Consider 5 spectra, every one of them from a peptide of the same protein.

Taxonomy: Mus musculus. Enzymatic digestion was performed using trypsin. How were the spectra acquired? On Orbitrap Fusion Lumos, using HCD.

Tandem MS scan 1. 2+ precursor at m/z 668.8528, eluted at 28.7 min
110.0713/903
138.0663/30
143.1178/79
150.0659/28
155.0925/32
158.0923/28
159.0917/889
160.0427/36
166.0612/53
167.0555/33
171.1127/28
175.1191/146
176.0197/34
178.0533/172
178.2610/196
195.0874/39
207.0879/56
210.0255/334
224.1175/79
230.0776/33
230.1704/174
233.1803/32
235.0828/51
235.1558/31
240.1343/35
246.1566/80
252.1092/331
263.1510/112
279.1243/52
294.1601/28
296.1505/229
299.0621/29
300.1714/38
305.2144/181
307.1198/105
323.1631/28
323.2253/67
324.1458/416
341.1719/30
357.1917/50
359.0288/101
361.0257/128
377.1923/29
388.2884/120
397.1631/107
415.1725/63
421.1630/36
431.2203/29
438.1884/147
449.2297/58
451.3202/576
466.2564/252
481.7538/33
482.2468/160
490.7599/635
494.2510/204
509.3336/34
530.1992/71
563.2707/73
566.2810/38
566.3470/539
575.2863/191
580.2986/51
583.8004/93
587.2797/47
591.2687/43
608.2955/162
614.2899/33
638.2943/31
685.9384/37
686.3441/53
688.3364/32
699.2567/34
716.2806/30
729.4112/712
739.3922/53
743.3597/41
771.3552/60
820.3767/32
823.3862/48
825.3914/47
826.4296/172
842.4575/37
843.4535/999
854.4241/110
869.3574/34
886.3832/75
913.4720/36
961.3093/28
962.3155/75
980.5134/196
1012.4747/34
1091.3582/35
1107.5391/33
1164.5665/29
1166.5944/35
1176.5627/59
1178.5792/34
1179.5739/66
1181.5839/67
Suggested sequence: GIWHNYDK(+304.21)
Est. probability: 99%
Identified fragments: 110.0713 [Imm-H], 143.1178 [a2], 159.0917 [Imm-W], 171.1127 [b2], 252.1092 [HN internal], 296.1505 [WH-CO internal], 300.1714 [IW internal], 305.2144 [whole tag], 324.1458 [WH internal], 357.1917 [b3], 415.1725 [HNY internal], 438.1884 [WHN internal], 451.3202 [y1], 466.2564 [a4], 481.7538 [y5-H2O++], 482.2468 [y5-NH3++], 490.7599 [y5++], 494.2510 [b4], 530.1992 [HNYD internal], 566.3470 [y2], 575.2863 [y6-NH3++], 580.2986 [a5], 583.8004 [y6++], 591.2687 [b5-NH3], 608.2955 [b5], 729.4112 [y3], 743.3597 [a6], 771.3552 [b6], 826.4296 [y4-NH3], 843.4535 [y4], 869.3574 [b7-NH3], 886.3832 [b7], 980.5134 [y5], 1166.5944 [y6]

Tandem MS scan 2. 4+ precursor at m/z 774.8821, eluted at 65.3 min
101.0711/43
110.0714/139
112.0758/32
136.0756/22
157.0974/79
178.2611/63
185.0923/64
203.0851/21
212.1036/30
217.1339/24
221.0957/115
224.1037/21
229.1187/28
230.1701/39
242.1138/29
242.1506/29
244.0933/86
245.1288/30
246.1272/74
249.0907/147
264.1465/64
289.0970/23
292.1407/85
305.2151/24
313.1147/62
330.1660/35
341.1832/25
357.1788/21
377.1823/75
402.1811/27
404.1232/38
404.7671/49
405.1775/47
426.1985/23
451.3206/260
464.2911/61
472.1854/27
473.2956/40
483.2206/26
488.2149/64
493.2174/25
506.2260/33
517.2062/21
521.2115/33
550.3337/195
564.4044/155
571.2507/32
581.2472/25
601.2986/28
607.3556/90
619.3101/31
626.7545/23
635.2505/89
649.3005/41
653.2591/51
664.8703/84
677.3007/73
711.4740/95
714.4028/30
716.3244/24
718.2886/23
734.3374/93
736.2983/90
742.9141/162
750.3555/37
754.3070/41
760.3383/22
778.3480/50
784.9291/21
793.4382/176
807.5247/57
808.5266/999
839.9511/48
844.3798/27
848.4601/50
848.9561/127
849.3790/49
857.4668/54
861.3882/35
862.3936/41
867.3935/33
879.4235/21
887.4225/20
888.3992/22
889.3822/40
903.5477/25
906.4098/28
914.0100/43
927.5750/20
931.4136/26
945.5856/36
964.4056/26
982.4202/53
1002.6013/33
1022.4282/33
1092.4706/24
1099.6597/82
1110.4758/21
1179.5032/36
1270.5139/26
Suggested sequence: M(+15.99)TPSGYTLDQC(+57.02)IQTGVDNPGHPFIK(+304.21)
Est. probability: 99%
Identified fragments: 101.0711 [Imm-Q], 110.0714 [Imm-H], 136.0756 [Imm-Y], 157.0974 [GV internal], 185.0923 [b2-CH4SO], 212.1036 [NP internal], 217.1339 [PF-CO internal], 221.0957 [a2], 224.1037 [PSG-H2O internal], 229.1187 [LD internal], 242.1138 [PSG internal], 242.1506 [IQ internal], 244.0933 [DQ internal], 245.1288 [PF internal], 249.0907 [b2], 289.0970 [QC(+57.02) internal], 292.1407 [PGH internal], 305.2151 [whole tag], 330.1660 [TLD internal], 357.1788 [LDQ internal], 402.1811 [QC(+57.02)I internal], 404.1232 [DQC(+57.02) internal], 404.7671 [y4++], 405.1775 [PSGY internal], 426.1985 [b5-CH4SO], 451.3206 [y1], 472.1854 [b5-H2O], 473.2956 [y5++], 506.2260 [PSGYT internal], 517.2062 [LDQC(+57.02) internal], 550.3337 [y7++], 564.4044 [y2], 607.3556 [y8++], 619.3101 [PSGYTL internal], 635.2505 [b6-H2O], 653.2591 [b6], 664.8703 [y9++], 711.4740 [y3], 714.4028 [y10++], 736.2983 [b7-H2O], 742.9141 [y11++], 754.3070 [b7], 784.9291 [y12-NH3++], 793.4382 [y12++], 808.5266 [y4], 848.4601 [y13-H2O++], 848.9561 [y13-NH3++], 849.3790 [b8-H2O], 857.4668 [y13++], 867.3935 [b8], 914.0100 [y14++], 945.5856 [y5], 964.4056 [b9-H2O], 982.4202 [b9], 1002.6013 [y6], 1092.4706 [b10-H2O], 1099.6597 [y7], 1110.4758 [b10], 1270.5139 [b11]

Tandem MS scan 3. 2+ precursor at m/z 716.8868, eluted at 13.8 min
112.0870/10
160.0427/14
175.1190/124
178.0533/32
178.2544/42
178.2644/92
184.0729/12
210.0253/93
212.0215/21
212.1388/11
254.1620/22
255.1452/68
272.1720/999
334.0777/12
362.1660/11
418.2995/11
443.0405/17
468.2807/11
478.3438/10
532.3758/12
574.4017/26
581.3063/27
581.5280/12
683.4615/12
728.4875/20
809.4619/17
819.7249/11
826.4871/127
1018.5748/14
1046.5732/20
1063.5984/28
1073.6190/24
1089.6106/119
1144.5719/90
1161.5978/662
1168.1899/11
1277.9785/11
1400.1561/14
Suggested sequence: (+304.21)-LRHN(+0.98)GYDPR
Est. probability: 95%
Identified fragments: 112.0870 [Imm-R-NH3], 175.1190 [y1], 254.1620 [y2-H2O], 255.1452 [y2-NH3], 272.1720 [y2], 418.2995 [b1], 574.4017 [b2], 581.3063 [b7++], 683.4615 [a3], 809.4619 [b4-NH3], 826.4871 [b4], 1018.5748 [a6], 1046.5732 [b6], 1144.5719 [b7-NH3], 1161.5978 [b7]

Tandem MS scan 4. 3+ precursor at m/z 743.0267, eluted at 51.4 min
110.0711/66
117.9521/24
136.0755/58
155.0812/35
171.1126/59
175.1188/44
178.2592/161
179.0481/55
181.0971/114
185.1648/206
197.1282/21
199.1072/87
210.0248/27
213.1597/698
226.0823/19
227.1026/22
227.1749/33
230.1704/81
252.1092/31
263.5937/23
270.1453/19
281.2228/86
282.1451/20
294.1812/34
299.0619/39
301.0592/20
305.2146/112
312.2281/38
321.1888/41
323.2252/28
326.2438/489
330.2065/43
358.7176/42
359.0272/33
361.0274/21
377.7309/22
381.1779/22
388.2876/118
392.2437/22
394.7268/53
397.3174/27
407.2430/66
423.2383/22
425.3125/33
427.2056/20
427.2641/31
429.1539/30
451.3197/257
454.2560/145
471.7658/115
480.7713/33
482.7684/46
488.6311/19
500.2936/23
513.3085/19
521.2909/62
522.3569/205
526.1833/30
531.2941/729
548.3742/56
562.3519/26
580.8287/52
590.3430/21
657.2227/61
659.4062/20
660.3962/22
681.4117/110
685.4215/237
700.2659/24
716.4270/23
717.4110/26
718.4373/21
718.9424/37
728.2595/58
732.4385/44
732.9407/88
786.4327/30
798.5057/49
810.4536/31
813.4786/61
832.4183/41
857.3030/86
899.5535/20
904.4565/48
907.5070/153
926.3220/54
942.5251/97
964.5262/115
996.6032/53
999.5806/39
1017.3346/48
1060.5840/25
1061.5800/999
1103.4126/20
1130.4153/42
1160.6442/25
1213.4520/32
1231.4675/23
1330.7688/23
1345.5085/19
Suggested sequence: HNNC(+57.02)MAEC(+57.02)LTPTIYAK(+304.21)
Est. probability: 99%
Identified fragments: 110.0711 [Imm-H], 136.0755 [Imm-Y], 252.1092 [b2], 263.5937 [b4++], 305.2146 [whole tag], 429.1539 [b7++], 451.3197 [y1], 522.3569 [y2], 526.1833 [b4], 657.2227 [b5], 685.4215 [y3], 700.2659 [a6], 728.2595 [b6], 798.5057 [y4], 857.3030 [b7], 899.5535 [y5], 996.6032 [y6], 1017.3346 [b8], 1130.4153 [b9], 1213.4520 [b10-H2O], 1231.4675 [b10]

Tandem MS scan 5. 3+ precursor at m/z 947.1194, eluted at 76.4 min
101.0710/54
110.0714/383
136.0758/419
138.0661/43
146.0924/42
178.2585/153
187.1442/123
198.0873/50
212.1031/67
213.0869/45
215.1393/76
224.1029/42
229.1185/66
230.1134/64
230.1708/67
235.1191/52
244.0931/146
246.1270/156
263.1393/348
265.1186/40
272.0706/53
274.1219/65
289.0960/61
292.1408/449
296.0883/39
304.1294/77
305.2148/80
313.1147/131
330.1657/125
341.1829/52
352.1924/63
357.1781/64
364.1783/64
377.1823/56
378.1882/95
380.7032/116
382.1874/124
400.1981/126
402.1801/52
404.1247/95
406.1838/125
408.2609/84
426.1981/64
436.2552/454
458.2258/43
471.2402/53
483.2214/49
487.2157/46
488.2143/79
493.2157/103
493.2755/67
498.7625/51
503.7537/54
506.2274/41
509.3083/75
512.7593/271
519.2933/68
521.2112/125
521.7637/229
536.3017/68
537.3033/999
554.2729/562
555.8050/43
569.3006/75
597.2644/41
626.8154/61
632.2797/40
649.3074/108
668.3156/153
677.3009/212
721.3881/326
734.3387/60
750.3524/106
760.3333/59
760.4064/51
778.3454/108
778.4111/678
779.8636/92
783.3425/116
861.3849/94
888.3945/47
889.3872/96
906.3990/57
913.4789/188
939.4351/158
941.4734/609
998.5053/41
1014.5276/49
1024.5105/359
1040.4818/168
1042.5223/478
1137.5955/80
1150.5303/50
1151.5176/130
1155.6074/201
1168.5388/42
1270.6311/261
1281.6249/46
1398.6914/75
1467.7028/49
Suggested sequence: (+304.21)-MTPSGYTLDQC(+57.02)IQTGVDNPGHPF
Est. probability: 99%
Identified fragments: 101.0710 [Imm-Q], 110.0714 [Imm-H], 136.0758 [Imm-Y], 187.1442 [TL-CO internal], 212.1031 [NP internal], 215.1393 [TL internal], 229.1185 [LD internal], 230.1134 [QT internal], 235.1191 [HP internal], 244.0931 [DQ internal], 246.1270 [C(+57.02)I-CO internal], 263.1393 [y2], 265.1186 [YT internal], 274.1219 [C(+57.02)I internal], 289.0960 [QC(+57.02) internal], 292.1408 [PGH internal], 305.2148 [whole tag], 330.1657 [TLD internal], 357.1781 [LDQ internal], 382.1874 [y3-H2O], 400.1981 [y3], 402.1801 [QC(+57.02)I internal], 404.1247 [DQC(+57.02) internal], 406.1838 [NPGH internal], 408.2609 [a1], 426.1981 [VDNP internal], 436.2552 [b1], 458.2258 [TLDQ internal], 506.2274 [PSGYT internal], 509.3083 [a2], 519.2933 [b2-H2O], 537.3033 [b2], 554.2729 [y5], 668.3156 [y6], 721.3881 [b4], 760.4064 [b5-H2O], 778.4111 [b5], 783.3425 [y7], 913.4789 [a6], 939.4351 [y9], 941.4734 [b6], 1014.5276 [a7], 1024.5105 [b7-H2O], 1040.4818 [y10], 1042.5223 [b7], 1137.5955 [b8-H2O], 1150.5303 [y11-H2O], 1151.5176 [y11-NH3], 1155.6074 [b8], 1168.5388 [y11], 1270.6311 [b9], 1281.6249 [y12], 1398.6914 [b10]

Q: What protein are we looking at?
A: Creatine kinase S-type, mitochondrial (Ckmt2, Q6P8J7).

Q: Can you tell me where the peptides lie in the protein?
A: HNNCMAECLTPTIYAK (60-75), MTPSGYTLDQCIQTGVDNPGHPF (80-102), MTPSGYTLDQCIQTGVDNPGHPFIK (80-104), LRHNGYDPR (129-137), GIWHNYDK (250-257).

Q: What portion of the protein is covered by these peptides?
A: The protein has 419 residues and they cover 58 of them (14%).